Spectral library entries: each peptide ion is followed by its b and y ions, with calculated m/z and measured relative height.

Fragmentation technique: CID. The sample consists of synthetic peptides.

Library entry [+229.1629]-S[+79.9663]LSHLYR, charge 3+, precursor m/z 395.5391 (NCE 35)
175.119 70 y1
226.137 20 y3(2+)
294.666 749 y4(2+)
338.182 579 y2
367.675 340 b4(2+)
424.217 100 b5(2+)
451.266 999 y3
505.749 40 b6(2+)
510.253 20 b2
588.325 110 y4
597.285 20 b3
734.344 20 b4

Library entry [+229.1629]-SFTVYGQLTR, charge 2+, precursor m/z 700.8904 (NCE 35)
276.167 40 y2
287.669 10 y5(2+)
317.202 260 b1
389.251 50 y3
418.735 30 y7(2+)
464.271 260 b2
517.309 40 y4
565.318 500 b3
574.331 290 y5
664.387 999 b4
737.394 639 y6
827.450 589 b5
836.462 400 y7
884.472 250 b6
937.510 609 y8
1012.530 759 b7
1084.579 559 y9
1125.614 330 b8
1226.662 260 b9

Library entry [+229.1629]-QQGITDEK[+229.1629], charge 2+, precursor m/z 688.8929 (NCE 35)
358.229 190 b1
376.276 270 y1
486.287 130 b2
505.318 919 y2
510.282 10 y7(2+)
543.309 100 b3
620.345 100 y3
656.393 270 b4
721.393 150 y4
757.441 80 b5
834.477 70 y5
872.468 999 b6
891.498 230 y6
1001.510 210 b7
1019.557 220 y7

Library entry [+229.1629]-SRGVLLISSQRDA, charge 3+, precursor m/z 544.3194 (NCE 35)
237.155 77 b2(2+)
265.666 38 b3(2+)
315.200 38 b4(2+)
361.183 38 y3
371.742 308 b5(2+)
428.284 730 b6(2+)
473.303 115 b2
484.826 691 b7(2+)
489.242 115 y4
501.783 38 y9(2+)
528.342 308 b8(2+)
530.325 154 b3
571.858 230 b9(2+)
576.274 269 y5
635.888 346 b10(2+)
663.306 999 y6
742.477 154 b5
776.390 500 y7
855.561 230 b6
889.474 154 y8

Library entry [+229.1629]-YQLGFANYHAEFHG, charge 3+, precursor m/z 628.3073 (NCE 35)
213.098 60 y2
349.156 100 y6(2+)
360.167 110 y3
393.234 30 b1
430.688 60 y7(2+)
487.709 130 y8(2+)
489.209 90 y4
521.292 180 b2
523.228 150 y9(2+)
560.246 340 y5
596.762 310 y10(2+)
634.376 80 b3
662.338 300 b9(2+)
681.815 20 y12(2+)
691.398 400 b4
697.305 509 y6
745.844 30 y13(2+)
762.378 969 b11(2+)
835.912 999 b12(2+)
838.466 320 b5
860.369 130 y7
909.503 190 b6
974.411 120 y8
1023.546 170 b7
1045.449 70 y9
1186.609 120 b8

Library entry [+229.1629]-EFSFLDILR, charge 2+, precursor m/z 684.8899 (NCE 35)
288.203 20 y2
359.213 110 b1
401.287 539 y3
506.281 60 b2
516.314 30 y4
593.313 60 b3
629.398 20 y5
740.382 110 b4
776.466 40 y6
853.466 80 b5
863.499 90 y7
968.493 999 b6
1010.567 170 y8
1081.577 190 b7
1194.661 120 b8

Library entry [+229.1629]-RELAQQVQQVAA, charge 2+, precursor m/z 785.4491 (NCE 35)
386.271 10 b1
478.280 40 b6(2+)
515.314 20 b2
527.814 30 b7(2+)
591.843 180 b8(2+)
628.398 30 b3
655.873 999 b9(2+)
699.435 40 b4
705.407 839 b10(2+)
740.925 669 b11(2+)
827.494 50 b5
955.552 40 b6
1054.621 100 b7
1055.584 40 y10
1182.679 80 b8
1310.738 30 b9

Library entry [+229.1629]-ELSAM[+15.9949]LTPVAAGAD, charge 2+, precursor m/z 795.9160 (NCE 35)
333.140 53 y4
359.213 26 b1
404.178 118 y5
472.297 26 b2
503.246 13 y6
559.329 26 b3
600.299 723 y7
630.366 447 b4
701.346 184 y8
777.401 329 b5
814.430 26 y9
890.485 224 b6
961.466 39 y10
991.533 999 b7
1032.503 13 y11
1119.535 26 y12
1187.654 302 b9
1258.691 118 b10
1329.729 26 b11

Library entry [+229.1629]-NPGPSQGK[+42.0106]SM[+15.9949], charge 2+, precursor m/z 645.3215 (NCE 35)
253.085 200 y2
344.213 799 b1
423.191 30 y3
480.212 140 y4
498.287 140 b3
519.282 40 b8(2+)
562.799 70 b9(2+)
595.340 10 b4
608.271 90 y5
682.372 100 b5
792.356 140 y7
810.431 240 b6
849.377 10 y8
867.452 40 b7
946.430 999 y9
1037.558 500 b8
1124.590 130 b9